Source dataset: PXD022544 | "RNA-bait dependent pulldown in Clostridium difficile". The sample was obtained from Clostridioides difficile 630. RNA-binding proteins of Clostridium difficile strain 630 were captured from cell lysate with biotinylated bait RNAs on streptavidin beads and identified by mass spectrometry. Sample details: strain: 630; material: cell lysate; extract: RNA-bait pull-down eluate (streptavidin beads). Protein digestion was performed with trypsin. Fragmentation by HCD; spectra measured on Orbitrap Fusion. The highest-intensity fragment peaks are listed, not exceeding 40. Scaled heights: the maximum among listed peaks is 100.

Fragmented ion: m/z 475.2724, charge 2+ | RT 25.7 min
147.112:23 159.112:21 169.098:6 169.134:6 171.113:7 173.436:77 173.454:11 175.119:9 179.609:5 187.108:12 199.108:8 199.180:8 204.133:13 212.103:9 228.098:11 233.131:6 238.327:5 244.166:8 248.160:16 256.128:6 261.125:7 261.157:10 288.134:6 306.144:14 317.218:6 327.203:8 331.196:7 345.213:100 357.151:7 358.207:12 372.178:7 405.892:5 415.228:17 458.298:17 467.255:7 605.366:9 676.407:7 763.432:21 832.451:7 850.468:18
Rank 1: VSSAFLPTK
Match probability: 99%
Modified residues: none
Elemental formula: C44H72N10O13
Calculated mass: 948.5280 Da
Explained intensity: 55%
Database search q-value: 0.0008
From protein: Riboflavin biosynthesis protein RibBA (ribBA, Q186Q4)
Protein's organism: Clostridioides difficile
What each peak is: {"y1": 147.11, "y2": 248.16, "y3": 345.21, "y4": 458.30, "y5": 605.37, "y6": 676.41, "y7": 763.43, "y8": 850.47, "b2": 187.11, "y3-H2O": 327.20, "y8-H2O": 832.45, "b2-H2O": 169.10, "b3-H2O": 256.13, "a2": 159.11, "int PT-CO": 171.11, "int PT": 199.11, "int SAF-H2O": 288.13, "int SAF": 306.14}